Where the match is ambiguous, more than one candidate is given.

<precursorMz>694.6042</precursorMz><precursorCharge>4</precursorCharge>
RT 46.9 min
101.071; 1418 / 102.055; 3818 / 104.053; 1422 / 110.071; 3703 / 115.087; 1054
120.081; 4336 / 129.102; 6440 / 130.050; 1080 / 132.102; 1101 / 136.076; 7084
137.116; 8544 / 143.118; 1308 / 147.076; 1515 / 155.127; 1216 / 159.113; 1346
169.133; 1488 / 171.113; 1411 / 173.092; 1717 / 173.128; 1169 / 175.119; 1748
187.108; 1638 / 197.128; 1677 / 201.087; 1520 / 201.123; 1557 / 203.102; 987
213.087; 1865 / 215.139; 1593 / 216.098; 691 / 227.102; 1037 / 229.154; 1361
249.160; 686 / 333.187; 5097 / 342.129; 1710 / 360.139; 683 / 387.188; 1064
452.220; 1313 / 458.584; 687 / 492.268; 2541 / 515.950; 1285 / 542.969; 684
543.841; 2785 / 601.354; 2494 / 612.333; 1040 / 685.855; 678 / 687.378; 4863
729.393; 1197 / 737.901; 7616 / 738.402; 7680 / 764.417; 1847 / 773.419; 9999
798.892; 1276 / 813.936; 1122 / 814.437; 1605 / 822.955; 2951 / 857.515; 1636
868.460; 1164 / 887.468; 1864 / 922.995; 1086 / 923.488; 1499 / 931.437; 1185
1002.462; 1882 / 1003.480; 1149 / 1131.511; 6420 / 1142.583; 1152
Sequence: GDYYRYLAEVATGDDKKRIIDSAR
Confidence: 0.90
Alternatives: n/a
Mods: none
Elemental formula: C121H191N35O40
Monoisotopic mass: 2774.3988 Da
Error: -4.0 ppm
Matched intensity: 58%
Backbone bonds with an ion: 11 of 23
Species: Homo sapiens
Residues whose order the peaks leave open: G1-D2, Y3-L7, G13-D14, K16-D21, S22-A23
Peak assignments: y1 at 175.119 | y3 at 333.187 | y9^2 at 543.841 | y10^2 at 601.354 | y12^2 at 687.378 | y12^3 at 458.584 | y13^2 at 737.901 | y13^3 at 492.268 | y14^2 at 773.419 | y14^3 at 515.950 | y15^2 at 822.955 | y16^2 at 887.468 | y17^2 at 922.995 | y22^3 at 868.460 | b7 at 931.437 | b8 at 1002.462 | b9 at 1131.511 | y4-17^2 at 216.098 | y13-17^2 at 729.393 | y14-18^2 at 764.417 | y15-17^2 at 814.437 | internal VA-28 at 143.118 | internal VA at 171.113 | internal AT at 173.092 | internal AE at 201.087 | internal IDSA at 387.188 | imm E at 102.055 | imm Y at 136.076 | y13^2 M+1 at 738.402

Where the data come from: The material is from Homo sapiens. Conditions of this sample: material: cell lysate; method: SILAC, Q Exactive; silac pair: MCF-10A vs MCF-7. The digestion used trypsin. Fragmentation mode: HCD.